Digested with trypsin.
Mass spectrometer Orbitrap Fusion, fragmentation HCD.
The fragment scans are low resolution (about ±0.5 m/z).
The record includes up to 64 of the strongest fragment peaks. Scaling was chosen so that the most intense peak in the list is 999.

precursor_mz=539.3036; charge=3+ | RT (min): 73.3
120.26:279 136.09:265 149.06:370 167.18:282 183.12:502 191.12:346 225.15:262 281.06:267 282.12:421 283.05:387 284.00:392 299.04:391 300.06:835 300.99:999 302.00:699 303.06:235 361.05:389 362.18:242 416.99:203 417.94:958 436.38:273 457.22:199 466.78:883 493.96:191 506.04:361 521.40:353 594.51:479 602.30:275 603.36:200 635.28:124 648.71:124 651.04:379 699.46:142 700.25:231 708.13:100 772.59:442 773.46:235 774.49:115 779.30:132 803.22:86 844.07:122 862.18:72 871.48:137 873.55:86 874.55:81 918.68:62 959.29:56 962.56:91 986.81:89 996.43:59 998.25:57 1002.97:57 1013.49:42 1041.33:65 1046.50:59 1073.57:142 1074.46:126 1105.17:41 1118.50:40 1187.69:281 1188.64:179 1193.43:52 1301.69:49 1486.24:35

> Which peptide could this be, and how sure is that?
- AFPLNSDVGILKWR - 99%

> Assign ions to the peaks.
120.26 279 imm(F)
136.09 265 none
149.06 370 none
167.18 282 none
183.12 502 none
191.12 346 a2
225.15 262 none
281.06 267 none
282.12 421 none
283.05 387 none
284.00 392 none
299.04 391 none
300.06 835 none
300.99 999 none
302.00 699 none
303.06 235 none
361.05 389 y2
362.18 242 none
416.99 203 none
417.94 958 none
436.38 273 y7²⁺
457.22 199 none
466.78 883 y12³⁺
493.96 191 y8²⁺
506.04 361 none
521.40 353 none
594.51 479 y10²⁺
602.30 275 y4
603.36 200 none
635.28 124 none
648.71 124 none
651.04 379 y11²⁺
699.46 142 y12²⁺
700.25 231 none
708.13 100 none
772.59 442 y6
773.46 235 y6 13C
774.49 115 none
779.30 132 none
803.22 86 none
844.07 122 none
862.18 72 none
871.48 137 y7
873.55 86 none
874.55 81 none
918.68 62 none
959.29 56 none
962.56 91 none
986.81 89 y8
996.43 59 b10-H2O
998.25 57 none
1002.97 57 none
1013.49 42 none
1041.33 65 none
1046.50 59 none
1073.57 142 y9
1074.46 126 none
1105.17 41 none
1118.50 40 none
1187.69 281 y10
1188.64 179 y10 13C
1193.43 52 none
1301.69 49 none
1486.24 35 none

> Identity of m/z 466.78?
mz=466.78; ion=y12³⁺; description=the last 12 residues (PLNSDVGILKWR), charge 3+

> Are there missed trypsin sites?
Yes; the enzyme missed 1, after K12.

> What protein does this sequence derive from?
Coatomer subunit delta (XELAEV_18035401mg, A0A974HCE7), residues 355 to 368; it is shared, with other genes numbering 1.